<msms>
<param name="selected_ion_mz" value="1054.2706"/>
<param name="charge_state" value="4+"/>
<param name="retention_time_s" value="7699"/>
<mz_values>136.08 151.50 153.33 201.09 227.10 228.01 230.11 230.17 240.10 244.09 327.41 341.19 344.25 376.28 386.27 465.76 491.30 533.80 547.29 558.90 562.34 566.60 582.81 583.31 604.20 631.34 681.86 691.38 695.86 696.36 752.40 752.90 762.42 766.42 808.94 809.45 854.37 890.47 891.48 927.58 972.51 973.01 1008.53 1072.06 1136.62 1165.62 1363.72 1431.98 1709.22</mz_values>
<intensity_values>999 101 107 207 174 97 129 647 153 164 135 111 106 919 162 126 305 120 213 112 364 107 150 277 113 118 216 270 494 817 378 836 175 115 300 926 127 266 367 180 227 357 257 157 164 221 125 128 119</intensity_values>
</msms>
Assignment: (+229.16)-RHPYFYAPELLYYAEQYNEILTQC(+57.02)C(+57.02)AEADK(+229.16) (99%)
Modified residues: a TMT 6/10/11-plex tag on the N-terminus, carbamidomethylation on C24, carbamidomethylation on C25 and a TMT 6/10/11-plex tag on K30; Monoisotopic mass: 4213.0331 Da; Precursor mass error: +4.8 ppm; Protein match: Albumin (Alb, P07724); Location: 169-198; Organism: Mus musculus
Matched peaks: 136.08 = imm(Y) | 201.09 = internal AE | 227.10 = internal PE | 230.11 = internal TQ | 230.17 = whole tag | 244.09 = internal NE | 376.28 = y1 | 386.27 = b1 | 465.76 = b5++ | 491.30 = y2 | 547.29 = b6++ | 562.34 = y3 | 582.81 = b7++ | 631.34 = b8++ | 691.38 = y4 | 695.86 = b9++ | 696.36 = b9++ 13C | 752.40 = b10++ | 762.42 = y5 | 766.42 = b4-NH3 | 808.94 = b11++ | 890.47 = b12++ | 1072.06 = b15++

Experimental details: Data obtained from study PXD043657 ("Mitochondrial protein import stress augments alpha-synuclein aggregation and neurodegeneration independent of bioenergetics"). The sample originates from Mus musculus. Experimental condition: material: spinal cord, Triton X-100 insoluble fraction; extract: 0.5% Triton X-100 insoluble fraction. Proteins were proteolysed with trypsin. Spectrometer: Orbitrap Fusion Lumos.